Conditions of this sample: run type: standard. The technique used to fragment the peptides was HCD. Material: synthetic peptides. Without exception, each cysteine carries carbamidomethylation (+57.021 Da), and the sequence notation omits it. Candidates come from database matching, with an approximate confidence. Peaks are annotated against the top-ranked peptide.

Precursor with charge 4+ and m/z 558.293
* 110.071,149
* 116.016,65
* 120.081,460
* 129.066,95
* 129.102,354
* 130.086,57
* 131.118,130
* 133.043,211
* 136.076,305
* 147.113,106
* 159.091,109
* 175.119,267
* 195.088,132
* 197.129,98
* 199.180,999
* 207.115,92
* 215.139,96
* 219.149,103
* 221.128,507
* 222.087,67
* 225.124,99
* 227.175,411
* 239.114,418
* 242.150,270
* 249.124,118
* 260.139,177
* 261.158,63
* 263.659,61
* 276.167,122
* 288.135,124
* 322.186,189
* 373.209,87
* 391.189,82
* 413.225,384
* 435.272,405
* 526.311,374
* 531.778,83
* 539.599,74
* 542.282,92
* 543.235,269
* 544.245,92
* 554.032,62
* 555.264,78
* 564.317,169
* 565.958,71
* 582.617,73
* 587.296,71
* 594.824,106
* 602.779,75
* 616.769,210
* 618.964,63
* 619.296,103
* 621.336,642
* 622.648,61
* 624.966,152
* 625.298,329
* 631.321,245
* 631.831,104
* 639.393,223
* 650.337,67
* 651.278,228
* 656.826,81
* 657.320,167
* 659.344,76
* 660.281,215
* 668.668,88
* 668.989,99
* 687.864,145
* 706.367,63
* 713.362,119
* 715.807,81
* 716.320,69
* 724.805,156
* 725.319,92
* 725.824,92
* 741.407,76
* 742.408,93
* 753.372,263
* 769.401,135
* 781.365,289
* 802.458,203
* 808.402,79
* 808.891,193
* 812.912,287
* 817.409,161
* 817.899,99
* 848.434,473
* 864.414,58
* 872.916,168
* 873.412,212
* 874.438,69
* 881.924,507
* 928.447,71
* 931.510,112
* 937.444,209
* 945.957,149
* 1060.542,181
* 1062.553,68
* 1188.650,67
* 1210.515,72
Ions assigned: 175.12: y1, 276.17: y2, 413.23: y3, 207.12: y3(2+), 526.31: y4, 263.66: y4(2+), 639.39: y5, 802.46: y6, 931.51: y7, 1060.54: y8, 1188.65: y9, 594.82: y9(2+), 659.34: y10(2+), 753.37: y12(2+), 817.41: y13(2+), 881.92: y14(2+), 945.96: y15(2+), 668.67: y16(3+), 706.37: y17(3+), 227.18: b2, 650.34: b11(2+), 808.40: y13-H2O(2+), 808.89: y13-NH3(2+), 872.92: y14-H2O(2+), 873.41: y14-NH3(2+), 937.44: y15-NH3(2+), 199.18: a2, 554.03: precursor-NH3(4+), 110.07: imm(H), 136.08: imm(Y)
Rank 1: ILLQEQGMEKEEYLIHTR (prob. 99%)
Modified residues: none; Calculated monoisotopic mass: 2229.1464 Da